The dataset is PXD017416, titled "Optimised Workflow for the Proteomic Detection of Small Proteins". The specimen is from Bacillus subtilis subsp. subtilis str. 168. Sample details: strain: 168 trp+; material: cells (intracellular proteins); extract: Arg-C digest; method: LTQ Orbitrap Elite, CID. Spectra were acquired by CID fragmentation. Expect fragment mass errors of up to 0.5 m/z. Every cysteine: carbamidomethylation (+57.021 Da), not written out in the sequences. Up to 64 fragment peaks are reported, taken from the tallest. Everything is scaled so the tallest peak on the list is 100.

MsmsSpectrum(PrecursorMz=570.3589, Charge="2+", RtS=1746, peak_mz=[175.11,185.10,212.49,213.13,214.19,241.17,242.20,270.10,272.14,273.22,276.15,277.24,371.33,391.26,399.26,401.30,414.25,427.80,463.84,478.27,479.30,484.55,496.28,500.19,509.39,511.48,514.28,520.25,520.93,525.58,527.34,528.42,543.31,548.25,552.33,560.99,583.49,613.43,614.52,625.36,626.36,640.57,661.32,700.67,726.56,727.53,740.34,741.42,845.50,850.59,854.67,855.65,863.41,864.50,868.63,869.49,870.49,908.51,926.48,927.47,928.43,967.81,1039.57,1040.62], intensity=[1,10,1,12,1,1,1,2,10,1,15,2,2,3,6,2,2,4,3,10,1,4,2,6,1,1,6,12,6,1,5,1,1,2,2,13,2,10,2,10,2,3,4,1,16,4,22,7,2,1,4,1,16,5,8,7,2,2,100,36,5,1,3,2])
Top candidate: TAIKLIVEPR (confident)
Bonds covered: 7 of 9
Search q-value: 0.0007
Taxon: Bacillus subtilis
Order taken from the database: V7-E8, P9-R10
Peak assignments: {"y2": 272.14, "y4": 500.19, "y5": 613.43, "y6": 726.56, "y7": 854.67, "y7(2+)": 427.80, "y8(2+)": 484.55, "y9(2+)": 520.25, "b5": 527.34, "b6": 640.57, "b8": 868.63, "b5 M+1": 528.42, "y5 M+1": 614.52, "y6 M+1": 727.53, "y7 M+1": 855.65}